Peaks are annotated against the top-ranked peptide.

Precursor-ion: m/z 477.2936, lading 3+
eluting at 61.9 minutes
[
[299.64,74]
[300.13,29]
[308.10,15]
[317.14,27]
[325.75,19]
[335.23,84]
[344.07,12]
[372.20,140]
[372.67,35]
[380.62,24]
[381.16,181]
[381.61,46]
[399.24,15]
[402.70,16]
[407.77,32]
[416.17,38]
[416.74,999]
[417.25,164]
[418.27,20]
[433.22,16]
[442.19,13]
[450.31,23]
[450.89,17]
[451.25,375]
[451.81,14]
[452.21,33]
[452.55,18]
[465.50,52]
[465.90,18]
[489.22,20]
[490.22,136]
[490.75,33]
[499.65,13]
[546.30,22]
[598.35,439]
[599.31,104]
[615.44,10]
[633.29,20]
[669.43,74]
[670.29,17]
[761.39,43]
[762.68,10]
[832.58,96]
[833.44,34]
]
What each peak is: 299.64 y2²⁺ | 317.14 b4²⁺ | 335.23 y3²⁺ | 372.20 b5-H2O²⁺ | 381.16 b5²⁺ | 407.77 b6-H2O²⁺ | 416.74 b6²⁺ | 451.25 y1 | 490.22 b7²⁺ | 546.30 b3 | 598.35 y2 | 599.31 y2 M+1 | 633.29 b4 | 669.43 y3 | 670.29 y3 M+1 | 761.39 b5 | 832.58 b6 | 833.44 b6 M+1
Best candidate: [+304.2071]-IAGSQAFK[+304.2071] (99%)
Molecular formula: C53[13C]14H110N12[15N]4O17
Theoretical neutral mass: 1428.8586 Da
Mass error: +0.3 ppm
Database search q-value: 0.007
Source protein: Elongation factor G (fusA, A0ABY3WDV1)
Protein positions: 598-605
Neutral mass: 1428.859 Da
Stretches of unproven order: I1-G3

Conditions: Source species: Streptomyces formicae. The sample: material: whole-cell biomass; medium: SFM agar; time: 5 days growth. Digestion of the proteins employed trypsin. These are CID spectra acquired on Orbitrap Eclipse. Expect fragment mass errors of up to 0.5 m/z.